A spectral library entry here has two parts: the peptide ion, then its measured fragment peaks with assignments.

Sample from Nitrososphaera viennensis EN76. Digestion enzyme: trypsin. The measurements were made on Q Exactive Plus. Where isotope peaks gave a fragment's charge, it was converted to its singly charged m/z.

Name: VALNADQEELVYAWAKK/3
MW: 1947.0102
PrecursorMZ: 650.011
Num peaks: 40
136.076 335 Y immonium
143.118 825 a2
147.113 160 y1
155.081 104
157.134 227 int. AL-CO
158.093 123 int. NA-CO
159.092 76 W immonium
171.113 918 b2
173.128 321
175.119 73
185.129 95 int. AL
186.088 206 int. NA
200.139 172 int. AK
201.123 121
215.139 166 int. EL-CO
228.134 222 int. LN
243.134 106 int. EL
275.208 189 y2
299.171 151 int. ALN
301.113 133 int. NAD
314.171 107
346.245 290 y3
532.323 282 y4
603.362 352 y5
701.349 262
704.358 109
760.942 95
766.425 877 y6
814.428 320
865.495 616 y7
924.441 293
925.473 113
978.578 450 y8
1021.496 999
1107.623 304 y9
1236.659 410 y10
1298.717 156
1479.726 126
1550.782 183 y13
1664.826 260 y14
How sure: very high, 99%